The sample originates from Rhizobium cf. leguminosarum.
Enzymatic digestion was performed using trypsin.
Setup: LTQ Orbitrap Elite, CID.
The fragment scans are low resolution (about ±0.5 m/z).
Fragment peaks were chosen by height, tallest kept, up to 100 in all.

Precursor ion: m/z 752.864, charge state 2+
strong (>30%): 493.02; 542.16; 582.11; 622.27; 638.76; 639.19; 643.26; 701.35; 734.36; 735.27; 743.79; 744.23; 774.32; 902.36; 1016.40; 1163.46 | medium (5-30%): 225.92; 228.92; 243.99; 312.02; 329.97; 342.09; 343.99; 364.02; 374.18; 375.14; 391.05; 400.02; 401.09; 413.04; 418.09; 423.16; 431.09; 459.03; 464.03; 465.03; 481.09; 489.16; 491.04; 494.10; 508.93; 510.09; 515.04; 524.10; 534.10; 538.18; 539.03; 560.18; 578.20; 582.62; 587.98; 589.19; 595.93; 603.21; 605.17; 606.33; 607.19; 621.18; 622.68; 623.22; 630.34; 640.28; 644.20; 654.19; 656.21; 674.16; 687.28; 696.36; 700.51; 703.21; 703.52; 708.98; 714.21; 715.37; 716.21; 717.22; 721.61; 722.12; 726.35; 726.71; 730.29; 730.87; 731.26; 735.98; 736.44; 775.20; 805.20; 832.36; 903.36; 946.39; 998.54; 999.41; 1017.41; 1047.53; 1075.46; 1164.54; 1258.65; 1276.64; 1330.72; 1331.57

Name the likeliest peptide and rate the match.
1. VEIFNQMTETHR	almost certain

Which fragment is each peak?
- y_10++, 638.76
- precursor-H2O++, 744.23
- y_8, 1016.40
- y_9++, 582.11
- y_6, 774.32
- y_5, 643.26
- y_4, 542.16
- y_9, 1163.46
- y_7, 902.36
- y_9 iso1, 1164.54
- y_3, 413.04
- y_8 iso1, 1017.41
- y_8++, 508.93
- y_7 iso1, 903.36
- b_8-NH3, 946.39
- y_6 iso1, 775.20
- y_5 iso1, 644.20
- y_11++, 703.52
- b_3, 342.09
- b_6-NH3, 714.21
- y_8-NH3, 999.41
- b_2, 228.92
- b_5, 603.21
- y_10, 1276.64
- b_4, 489.16
- b_6, 731.26
- y_10-H2O, 1258.65
- b_9-NH3, 1075.46
- y_2, 312.02
- y_8-H2O, 998.54

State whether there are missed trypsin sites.
It has none.

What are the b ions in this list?
b2, b3, b4, b5 and b6.

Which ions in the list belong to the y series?
y2, y3, y4, y5, y6, y7, y8, y9, y10 and y11.

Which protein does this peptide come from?
UDP-sulfoquinovose synthase (GGI64_003990, A0A7Z0E167, Rhizobium leguminosarum), residues 297 to 308 (not unique: other genes encoding it, 18).